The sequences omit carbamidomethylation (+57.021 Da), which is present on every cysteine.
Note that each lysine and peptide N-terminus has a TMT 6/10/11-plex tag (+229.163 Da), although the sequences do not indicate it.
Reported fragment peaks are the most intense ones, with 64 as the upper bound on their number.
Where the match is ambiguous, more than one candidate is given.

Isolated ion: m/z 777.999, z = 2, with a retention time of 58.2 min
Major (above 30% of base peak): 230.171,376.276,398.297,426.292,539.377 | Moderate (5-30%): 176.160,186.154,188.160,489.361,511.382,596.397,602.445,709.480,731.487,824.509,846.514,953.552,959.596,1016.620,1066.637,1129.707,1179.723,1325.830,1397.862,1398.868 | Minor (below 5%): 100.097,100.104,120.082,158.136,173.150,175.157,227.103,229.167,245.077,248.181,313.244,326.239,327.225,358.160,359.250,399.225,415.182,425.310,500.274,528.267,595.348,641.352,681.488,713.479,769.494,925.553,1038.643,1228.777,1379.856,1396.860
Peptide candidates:
1) PVIGLDELLK (prob. 99%)
Modifications: only the fixed ones
Calculated monoisotopic mass: 1553.9798 Da
Share of listed intensity explained: 84%
Bond coverage: 9 of 9
From protein: Sarcoplasmic/endoplasmic reticulum calcium ATPase 1 (Atp2a1, Q8R429)
Peptide ends: one end was not made by the enzyme
Order taken from the database: none
Assigned peaks: cleaved tag 230.171; internal DE 245.077; b1 327.225; internal LDE 358.160; y1-NH3 359.250; y1 376.276; a2 398.297; internal IGLD 399.225; internal GLDE 415.182; b2 426.292; y2 489.361; a3 511.382; b3 539.377; b4 596.397; y3 602.445; a5 681.488; b5 709.480; y4-H2O 713.479; y4 731.487; b6 824.509; y5 846.514; a7 925.553; b7 953.552; y6 959.596; y7 1016.620; a8 1038.643; b8 1066.637; y8 1129.707; b9 1179.723; y9 1228.777

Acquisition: The sample originates from Mus musculus. The sample: strain: C57BL/6 background; material: tibialis anterior muscle; health: mixed: healthy and Duchenne muscular dystrophy models; multiplexed genotypes: wild type, mdx, mdx52 (3 mice each); fraction: IEF fraction 41. The enzyme used for digestion was trypsin. Acquisition: HCD on Q Exactive.